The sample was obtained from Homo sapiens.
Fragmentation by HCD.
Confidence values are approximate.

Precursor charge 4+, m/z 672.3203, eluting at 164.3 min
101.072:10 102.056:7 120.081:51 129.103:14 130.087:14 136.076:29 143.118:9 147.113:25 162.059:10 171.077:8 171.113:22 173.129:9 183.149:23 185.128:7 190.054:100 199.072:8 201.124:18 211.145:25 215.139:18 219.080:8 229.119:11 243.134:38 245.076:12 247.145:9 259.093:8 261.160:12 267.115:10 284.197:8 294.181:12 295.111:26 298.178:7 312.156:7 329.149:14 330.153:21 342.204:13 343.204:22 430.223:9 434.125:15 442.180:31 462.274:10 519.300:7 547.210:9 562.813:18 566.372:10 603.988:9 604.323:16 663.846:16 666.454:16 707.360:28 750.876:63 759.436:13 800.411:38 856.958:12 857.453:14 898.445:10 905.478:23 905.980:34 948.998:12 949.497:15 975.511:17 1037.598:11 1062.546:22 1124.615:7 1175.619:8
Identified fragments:
- Imm-Q, 101.072
- Imm-E, 102.056
- Imm-F, 120.081
- y1-H2O, 129.103
- y1-NH3, 130.087
- y1, 147.113
- a1, 162.059
- int(PL-CO), 183.149
- b1, 190.054
- int(DL-CO), 201.124
- int(PL), 211.145
- int(DL), 229.119
- int(ED), 245.076
- y2, 294.181
- int(SPL), 298.178
- b3, 434.125
- y4, 462.274
- y9++, 519.300
- b4, 547.210
- y10++, 562.813
- y17+++, 603.988
- y17+++ iso1, 604.323
- y12++, 663.846
- y13++, 707.360
- y14++, 750.876
- y15++, 800.411
- y16++, 856.958
- y16++ iso1, 857.453
- y17++, 905.478
- y17++ iso1, 905.980
- y18++, 948.998
- y18++ iso1, 949.497
- y9, 1037.598
- y10, 1124.615
Top candidate: [Acetyl]-M[Oxidation]EDLDQSPLVSSSDSPPRPQPAFK
Estimated probability: 99%
Chemical formula: C115H180N30O42S | Theoretical neutral mass: 2685.2592 Da | Error: -2.6 ppm | Backbone bonds with an ion: 15 of 23 | Protein: Reticulon-4 (RTN4, Q9NQC3) | Protein positions: 1-24 | Protein's organism: Homo sapiens | Neutral mass: 2685.252 Da